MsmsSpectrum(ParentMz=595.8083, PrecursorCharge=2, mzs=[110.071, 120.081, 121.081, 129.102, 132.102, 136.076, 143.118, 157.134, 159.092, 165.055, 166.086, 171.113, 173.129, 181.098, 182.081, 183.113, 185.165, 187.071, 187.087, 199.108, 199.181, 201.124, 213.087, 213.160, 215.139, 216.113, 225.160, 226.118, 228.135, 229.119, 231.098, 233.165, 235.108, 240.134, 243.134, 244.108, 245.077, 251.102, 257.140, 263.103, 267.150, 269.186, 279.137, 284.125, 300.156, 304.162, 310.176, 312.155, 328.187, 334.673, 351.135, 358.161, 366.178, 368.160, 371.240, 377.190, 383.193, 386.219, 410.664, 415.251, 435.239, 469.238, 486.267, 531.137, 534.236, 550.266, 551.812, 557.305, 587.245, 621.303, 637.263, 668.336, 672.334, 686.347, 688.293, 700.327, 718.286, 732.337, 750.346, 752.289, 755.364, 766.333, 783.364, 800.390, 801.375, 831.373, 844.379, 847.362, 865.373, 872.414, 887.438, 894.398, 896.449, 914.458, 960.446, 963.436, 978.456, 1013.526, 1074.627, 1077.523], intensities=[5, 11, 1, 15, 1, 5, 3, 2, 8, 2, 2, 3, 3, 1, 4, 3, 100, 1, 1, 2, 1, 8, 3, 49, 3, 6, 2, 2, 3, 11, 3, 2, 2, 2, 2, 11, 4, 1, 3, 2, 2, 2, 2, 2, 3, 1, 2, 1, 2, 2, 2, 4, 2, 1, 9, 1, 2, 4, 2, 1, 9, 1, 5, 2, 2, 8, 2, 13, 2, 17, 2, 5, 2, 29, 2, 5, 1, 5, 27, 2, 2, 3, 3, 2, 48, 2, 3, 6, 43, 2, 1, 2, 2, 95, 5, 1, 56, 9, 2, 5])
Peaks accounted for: y1 at 132.102, y2 at 279.137, y3 at 435.239, y4 at 550.266, y5 at 621.303, y6 at 750.346, y7 at 865.373, y8 at 978.456, y9 at 1077.523, b2 at 213.160, y2-CH4SO at 215.139, y3-CH4SO at 371.240, y4-CH4SO at 486.267, y5-CH4SO at 557.305, y6-CH4SO at 686.347, y6-H2O at 732.337, y7-CH4SO at 801.375, y7-H2O at 847.362, y8-CH4SO at 914.458, y8-H2O at 960.446, y9-CH4SO at 1013.526, a2 at 185.165, internal AD at 187.071, internal LD-CO at 201.124, internal LD at 229.119, internal DE at 245.077, internal VLD at 328.187, internal LDE at 358.161
Best match: LVLDEADRM(+15.99)L (0.80); alternatively LVLDEADRM(+15.99)I (0.15)
These differ only by I and L, which have the same mass.

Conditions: Taxonomy: Caenorhabditis elegans. Conditions of this sample: strain: syp-4::ha(ie29); gfp::cosa-1(meIs8); genotype: HA-tagged SYP-4, GFP-tagged COSA-1; material: meiotic nuclei from germline; time: young adult (48 hours after L1); medium: peptone-enriched nematode growth medium with E. coli OP50; treatment: bait: anti-HA antibody (SYP-4::HA); extract: anti-HA immunoprecipitation, in-gel digestion. Cleaved with chymotrypsin.